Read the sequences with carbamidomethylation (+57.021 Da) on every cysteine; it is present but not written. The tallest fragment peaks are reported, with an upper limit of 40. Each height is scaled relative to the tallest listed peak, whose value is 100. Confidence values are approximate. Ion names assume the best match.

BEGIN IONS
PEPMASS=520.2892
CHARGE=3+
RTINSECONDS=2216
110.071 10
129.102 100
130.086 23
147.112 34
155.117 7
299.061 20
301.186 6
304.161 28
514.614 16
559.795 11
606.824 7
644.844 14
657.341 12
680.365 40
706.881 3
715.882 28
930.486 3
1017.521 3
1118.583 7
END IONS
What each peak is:
147.112,y1
930.486,y9
1017.521,y10
1118.583,y11
559.795,y11++
644.844,y13++
680.365,y14++
715.882,y15++
606.824,b13++
657.341,b14++
706.881,b15++
129.102,y1-H2O
130.086,y1-NH3
514.614,parent-NH3+++
Peptide matches:
* KAAGLTSGSARPN(deam)TVK, probability 90%
Modified residues: deamidation on N13
Chemical formula: C65H115N21O23
Explained intensity: 81%
Species: Pseudomonas putida

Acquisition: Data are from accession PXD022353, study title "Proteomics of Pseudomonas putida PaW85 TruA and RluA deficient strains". The sample material stems from Pseudomonas putida KT2440. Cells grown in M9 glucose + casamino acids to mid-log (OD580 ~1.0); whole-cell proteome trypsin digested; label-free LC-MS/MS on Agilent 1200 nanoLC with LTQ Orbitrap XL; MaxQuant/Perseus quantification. Experimental condition: strain: PaW85 (KT2440 isogenic); material: whole cells; genotype: truA deletion; medium: M9 glucose + casamino acids; time: mid-log phase. Proteins were digested with trypsin. Mass spectrometer: LTQ Orbitrap XL.